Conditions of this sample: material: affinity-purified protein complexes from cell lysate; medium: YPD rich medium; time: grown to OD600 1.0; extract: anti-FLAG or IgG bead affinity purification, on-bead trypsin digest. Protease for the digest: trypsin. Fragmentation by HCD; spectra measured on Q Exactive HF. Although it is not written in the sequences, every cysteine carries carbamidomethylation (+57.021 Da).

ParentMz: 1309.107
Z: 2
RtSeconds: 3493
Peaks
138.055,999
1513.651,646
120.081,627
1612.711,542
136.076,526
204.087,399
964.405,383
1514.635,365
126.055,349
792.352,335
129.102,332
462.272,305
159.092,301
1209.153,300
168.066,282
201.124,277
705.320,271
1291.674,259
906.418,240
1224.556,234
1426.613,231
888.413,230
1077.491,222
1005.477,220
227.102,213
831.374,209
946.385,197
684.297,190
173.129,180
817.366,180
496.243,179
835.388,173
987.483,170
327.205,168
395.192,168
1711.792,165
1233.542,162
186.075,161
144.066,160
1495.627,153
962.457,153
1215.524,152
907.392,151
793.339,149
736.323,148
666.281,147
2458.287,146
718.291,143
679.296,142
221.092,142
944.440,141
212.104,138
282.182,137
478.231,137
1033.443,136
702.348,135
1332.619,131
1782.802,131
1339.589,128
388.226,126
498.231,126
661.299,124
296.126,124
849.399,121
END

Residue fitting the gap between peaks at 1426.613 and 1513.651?
The two peaks differ by 87.038; this matches serine (S), residue mass 87.032.

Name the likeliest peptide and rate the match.
GVLGYTEDAVVSSDFLGDSHSSIFD
ID confidence: very strong, 99%
Runners-up: none in contention

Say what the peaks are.
1513.651 is y14; 120.081 is imm F; 1612.711 is y15; 136.076 is imm Y; 964.405 is y9; 792.352 is y7; 129.102 is a2; 201.124 is int. SI; 705.320 is y6; 906.418 is b9; 1224.556 is y11; 1426.613 is y13; 888.413 is b9-18; 1077.491 is y10; 1005.477 is b10; 946.385 is y9-18; 173.129 is int. SI-28; 817.366 is b8-18; 835.388 is b8; 987.483 is b10-18; 327.205 is b4; 1711.792 is y16; 1495.627 is y14-18; 907.392 is y8; 221.092 is int. GY; 702.348 is b7-18; 1782.802 is y17; 1339.589 is y12; 661.299 is y12-18^2

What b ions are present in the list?
b4, b8, b9 and b10.